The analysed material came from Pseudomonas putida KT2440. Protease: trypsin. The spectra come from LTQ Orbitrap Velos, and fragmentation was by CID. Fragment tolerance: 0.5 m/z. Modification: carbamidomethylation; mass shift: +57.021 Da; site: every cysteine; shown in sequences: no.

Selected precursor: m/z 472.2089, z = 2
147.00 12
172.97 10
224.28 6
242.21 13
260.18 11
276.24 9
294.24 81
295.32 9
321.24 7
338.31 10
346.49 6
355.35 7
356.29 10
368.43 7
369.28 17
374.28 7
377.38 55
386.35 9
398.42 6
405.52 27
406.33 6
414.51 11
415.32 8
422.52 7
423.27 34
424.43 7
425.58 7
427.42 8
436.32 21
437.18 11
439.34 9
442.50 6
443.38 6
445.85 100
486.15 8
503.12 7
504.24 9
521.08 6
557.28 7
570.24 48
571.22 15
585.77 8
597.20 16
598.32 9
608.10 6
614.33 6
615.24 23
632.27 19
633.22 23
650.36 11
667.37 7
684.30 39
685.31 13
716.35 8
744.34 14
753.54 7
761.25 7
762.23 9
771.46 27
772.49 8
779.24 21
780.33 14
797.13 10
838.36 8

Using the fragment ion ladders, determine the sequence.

Neutral mass 942.403 Da (precursor m/z 472.2089, 2+).

y series, C-terminal residue first, counted from water plus a proton (19.018):
y1 147.00: +127.98 = K/Q
y2 294.24: +147.24 = F
y3 423.27: +129.03 = E
y4 570.24: +146.97 = F
y5 684.30: +114.06 = N
y6 771.46: +87.16 = S
Gap between the last y ion and the whole peptide (MH+): 171.95 = a mass that would fit A + T, or D + G

The b ions, taken from the N-terminus, build up from a proton (1.007):
b2 172.97: +171.96 = a mass that would fit A + T, or D + G
b3 260.18: +87.21 = S
b4 374.28: +114.10 = N
b5 521.08: +146.80 = F
b6 650.36: +129.28 = E
MH+ less water exceeds the last b ion by 275.04, corresponding to a mass that would fit C(+57.02) + D, or F + K/Q, or K/Q + M(+15.99)

Result: <171.96>SNFEF(K/Q), incomplete where a mass is shown.

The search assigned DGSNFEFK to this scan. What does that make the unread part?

171.96: DG, 172.048 by calculation
The whole peptide comes to 942.408 Da, against 942.403 measured.

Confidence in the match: near certain
Peaks accounted for:
294.24 → y2
377.38 → y6-H2O++
570.24 → y4
684.30 → y5
423.27 → y3
771.46 → y6
633.22 → b6-NH3
779.24 → b7-H2O
632.27 → b6-H2O
571.22 → y4 isotope
685.31 → y5 isotope
242.21 → b3-H2O
147.00 → y1
260.18 → b3
650.36 → b6
172.97 → b2
356.29 → b4-H2O
504.24 → b5-NH3
276.24 → y2-H2O
386.35 → y6++
772.49 → y6 isotope
667.37 → y5-NH3
753.54 → y6-H2O
424.43 → y3 isotope
374.28 → b4
503.12 → b5-H2O
521.08 → b5